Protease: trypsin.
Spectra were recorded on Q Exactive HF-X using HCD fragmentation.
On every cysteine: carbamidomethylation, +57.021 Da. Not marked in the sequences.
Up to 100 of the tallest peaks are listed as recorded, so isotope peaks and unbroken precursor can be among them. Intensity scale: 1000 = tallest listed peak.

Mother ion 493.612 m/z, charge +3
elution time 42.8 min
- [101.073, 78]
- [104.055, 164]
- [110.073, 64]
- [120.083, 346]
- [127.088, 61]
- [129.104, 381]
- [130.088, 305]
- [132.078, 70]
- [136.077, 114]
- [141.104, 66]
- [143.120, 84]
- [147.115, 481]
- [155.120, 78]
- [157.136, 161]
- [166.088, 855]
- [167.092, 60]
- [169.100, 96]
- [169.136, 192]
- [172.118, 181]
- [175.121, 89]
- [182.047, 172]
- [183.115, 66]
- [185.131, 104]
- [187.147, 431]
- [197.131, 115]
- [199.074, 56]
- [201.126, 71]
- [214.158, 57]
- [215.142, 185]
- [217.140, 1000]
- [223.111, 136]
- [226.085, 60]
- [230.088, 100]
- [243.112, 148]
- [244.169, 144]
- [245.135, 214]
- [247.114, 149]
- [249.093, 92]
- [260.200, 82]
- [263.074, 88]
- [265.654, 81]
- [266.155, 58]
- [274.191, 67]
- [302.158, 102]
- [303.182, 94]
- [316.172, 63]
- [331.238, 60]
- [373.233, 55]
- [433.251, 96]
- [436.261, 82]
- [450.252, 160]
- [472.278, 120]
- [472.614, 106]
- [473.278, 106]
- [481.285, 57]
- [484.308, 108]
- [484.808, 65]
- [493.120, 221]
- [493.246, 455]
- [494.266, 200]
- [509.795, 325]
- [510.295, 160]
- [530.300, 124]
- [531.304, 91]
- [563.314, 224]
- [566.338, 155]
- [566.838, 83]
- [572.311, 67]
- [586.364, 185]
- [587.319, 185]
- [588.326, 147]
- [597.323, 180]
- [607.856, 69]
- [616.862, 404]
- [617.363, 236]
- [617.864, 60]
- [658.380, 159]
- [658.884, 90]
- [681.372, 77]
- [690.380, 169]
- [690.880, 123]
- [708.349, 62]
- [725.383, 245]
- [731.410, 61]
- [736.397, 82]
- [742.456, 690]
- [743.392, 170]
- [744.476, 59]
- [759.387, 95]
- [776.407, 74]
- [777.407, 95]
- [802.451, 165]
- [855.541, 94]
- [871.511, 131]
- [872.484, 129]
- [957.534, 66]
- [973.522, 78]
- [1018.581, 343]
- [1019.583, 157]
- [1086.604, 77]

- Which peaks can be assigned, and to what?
  y1 = 147.115 | y2 = 260.200 | y3 = 331.238 | y8 = 871.511 | y8++ = 436.261 | y9 = 1018.581 | y9++ = 509.795 | y10++ = 566.338 | y11++ = 616.862 | y12++ = 690.380 | b2 = 247.114 | y1-H2O = 129.104 | y1-NH3 = 130.088 | y11-H2O++ = 607.856 | y12-CH4SO++ = 658.380 | y12-H2O++ = 681.372 | b2-CH4SO = 183.115 | p-CH4SO+++ = 472.278 | imm(M) = 104.055 | imm(F) = 120.083 | p-CH4SO+++ iso1 = 472.614 | y9++ iso1 = 510.295 | y10++ iso1 = 566.838 | y11++ iso1 = 617.363 | y11++ iso2 = 617.864 | y12-CH4SO++ iso1 = 658.884 | y12++ iso1 = 690.880 | y9 iso1 = 1019.583

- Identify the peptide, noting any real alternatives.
  * VM[Oxidation]TIFGTRPEAIK	99%
Probably mixed in: DM[Oxidation]QFFGAR (2+, m/z 494.23): y1 = 175.121 | b2 = 263.074 | y3 = 303.182 | y4 = 450.252 | y5 = 597.323 | y6 = 725.383